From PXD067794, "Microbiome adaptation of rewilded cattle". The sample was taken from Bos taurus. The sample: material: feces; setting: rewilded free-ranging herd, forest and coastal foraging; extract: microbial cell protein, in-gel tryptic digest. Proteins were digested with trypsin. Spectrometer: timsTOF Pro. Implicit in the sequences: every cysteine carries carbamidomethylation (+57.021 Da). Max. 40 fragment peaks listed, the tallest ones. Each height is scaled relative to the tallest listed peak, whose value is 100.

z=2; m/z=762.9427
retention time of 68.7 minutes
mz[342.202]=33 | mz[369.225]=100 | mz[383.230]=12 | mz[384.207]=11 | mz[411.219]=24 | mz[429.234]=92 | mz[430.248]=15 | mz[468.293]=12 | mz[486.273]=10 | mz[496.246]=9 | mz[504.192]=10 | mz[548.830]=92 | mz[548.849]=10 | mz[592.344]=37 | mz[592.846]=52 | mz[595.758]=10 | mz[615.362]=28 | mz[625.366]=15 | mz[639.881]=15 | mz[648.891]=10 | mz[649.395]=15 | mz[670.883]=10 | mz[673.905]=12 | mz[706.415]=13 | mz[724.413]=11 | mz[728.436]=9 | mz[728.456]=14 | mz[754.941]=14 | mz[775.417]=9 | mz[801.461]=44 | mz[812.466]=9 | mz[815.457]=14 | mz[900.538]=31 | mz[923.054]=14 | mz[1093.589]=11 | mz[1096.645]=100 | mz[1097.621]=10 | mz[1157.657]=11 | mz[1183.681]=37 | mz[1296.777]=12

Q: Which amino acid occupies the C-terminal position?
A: Arginine, written R.

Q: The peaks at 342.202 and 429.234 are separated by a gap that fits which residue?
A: Gap of 87.032 observed, consistent with residue mass 87.032 for serine (S).

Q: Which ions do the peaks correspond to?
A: 369.225 y(3)+; 1096.645 y(10)+; 548.830 y(10)++; 429.234 b(4)+; 592.846 y(11)++ iso1; 801.461 y(7)+; 592.344 y(11)++; 1183.681 y(11)+; 342.202 b(3)+; 900.538 y(8)+; 615.362 y(5)+; 411.219 b(4)-H2O+; 625.366 b(6)+; 639.881 y(12)-H2O++; 649.395 y(12)++ iso1; 706.415 b(7)-H2O+; 383.230 int(SPVV); 1296.777 y(12)+; 468.293 y(4)+; 724.413 b(7)+; 648.891 y(12)++

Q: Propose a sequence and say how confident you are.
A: EVLSPVVSVFVPPR (confidence 99%)

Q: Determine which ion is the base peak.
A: You are looking at y(3)+ at m/z 369.225, which corresponds to the last 3 residues (PPR), charge 1+.

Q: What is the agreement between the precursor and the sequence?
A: m/z calculated: 762.9429. Resulting error: -0.2 ppm.

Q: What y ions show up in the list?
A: y3, y4, y5, y7, y8, y10, y11 and y12.

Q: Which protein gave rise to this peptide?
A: Ig mu chain C region (A0A3Q1M032), residues 159 to 172 (not unique: other genes encoding it, 1).